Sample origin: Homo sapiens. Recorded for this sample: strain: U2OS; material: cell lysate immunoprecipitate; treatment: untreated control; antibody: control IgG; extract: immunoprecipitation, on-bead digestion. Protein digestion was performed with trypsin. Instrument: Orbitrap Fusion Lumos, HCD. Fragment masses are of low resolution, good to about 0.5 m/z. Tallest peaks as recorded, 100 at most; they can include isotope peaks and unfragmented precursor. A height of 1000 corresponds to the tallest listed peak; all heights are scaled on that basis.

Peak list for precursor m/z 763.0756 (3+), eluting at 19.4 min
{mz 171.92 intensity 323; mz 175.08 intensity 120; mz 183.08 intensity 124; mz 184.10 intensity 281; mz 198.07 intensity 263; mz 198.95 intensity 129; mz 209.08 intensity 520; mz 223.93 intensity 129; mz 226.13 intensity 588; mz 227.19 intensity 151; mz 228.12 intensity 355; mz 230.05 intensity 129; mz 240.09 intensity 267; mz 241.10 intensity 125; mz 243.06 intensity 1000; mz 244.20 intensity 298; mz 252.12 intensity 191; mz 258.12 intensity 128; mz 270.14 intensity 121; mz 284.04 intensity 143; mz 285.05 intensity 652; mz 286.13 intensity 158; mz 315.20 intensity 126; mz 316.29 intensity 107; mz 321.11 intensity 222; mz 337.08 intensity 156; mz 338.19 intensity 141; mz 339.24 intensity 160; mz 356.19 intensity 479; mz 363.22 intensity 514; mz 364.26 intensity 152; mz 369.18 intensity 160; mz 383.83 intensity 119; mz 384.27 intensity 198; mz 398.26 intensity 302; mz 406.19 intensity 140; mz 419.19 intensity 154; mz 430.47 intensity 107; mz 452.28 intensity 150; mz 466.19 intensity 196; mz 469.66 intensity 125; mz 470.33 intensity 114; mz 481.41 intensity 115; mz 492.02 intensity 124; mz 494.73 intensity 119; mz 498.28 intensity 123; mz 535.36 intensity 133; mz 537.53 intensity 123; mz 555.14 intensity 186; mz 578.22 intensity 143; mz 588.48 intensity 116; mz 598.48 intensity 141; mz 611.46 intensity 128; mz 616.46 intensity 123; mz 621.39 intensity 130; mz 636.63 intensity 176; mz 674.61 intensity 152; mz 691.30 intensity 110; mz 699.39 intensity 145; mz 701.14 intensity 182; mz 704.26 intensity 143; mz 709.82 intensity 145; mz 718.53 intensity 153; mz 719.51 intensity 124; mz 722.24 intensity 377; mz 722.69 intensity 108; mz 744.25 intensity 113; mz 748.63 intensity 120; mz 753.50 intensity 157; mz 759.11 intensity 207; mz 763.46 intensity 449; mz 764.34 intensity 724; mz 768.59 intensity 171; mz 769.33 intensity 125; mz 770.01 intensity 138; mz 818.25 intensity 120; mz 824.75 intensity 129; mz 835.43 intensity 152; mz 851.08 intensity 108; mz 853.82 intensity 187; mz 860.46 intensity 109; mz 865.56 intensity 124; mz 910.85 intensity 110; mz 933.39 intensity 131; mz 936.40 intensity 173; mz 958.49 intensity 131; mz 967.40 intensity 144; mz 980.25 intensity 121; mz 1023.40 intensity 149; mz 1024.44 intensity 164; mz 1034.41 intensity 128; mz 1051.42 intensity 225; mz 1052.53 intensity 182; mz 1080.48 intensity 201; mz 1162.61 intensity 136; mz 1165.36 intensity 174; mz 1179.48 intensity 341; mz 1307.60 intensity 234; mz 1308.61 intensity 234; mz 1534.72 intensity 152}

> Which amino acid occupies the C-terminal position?
K = lysine.

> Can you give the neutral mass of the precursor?
2286.205 Da; that is (m/z − 1.00728) times 3.

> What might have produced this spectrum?
NKIINGIVQKQDTITEESEK
Confidence: 0.99

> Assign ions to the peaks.
226.13 (b2-NH3 or b4-H2O++); 243.06 (b2); 258.12 (y2-H2O); 356.19 (b3); 363.22 (y3); 364.26 (y3 13C); 452.28 (b4-NH3); 704.26 (y6-H2O); 722.24 (y6); 753.50 (b7); 835.43 (y7 or b8-NH3); 936.40 (y8); 1034.41 (y9-NH3); 1051.42 (y9); 1052.53 (y9 13C); 1179.48 (y10); 1307.60 (y11); 1308.61 (y11 13C); 1534.72 (y13)

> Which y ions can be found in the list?
y3, y6, y8, y9, y10, y11 and y13.

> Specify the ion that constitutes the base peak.
For m/z 243.06, the assignment is b2: the first 2 residues (NK), charge 1+.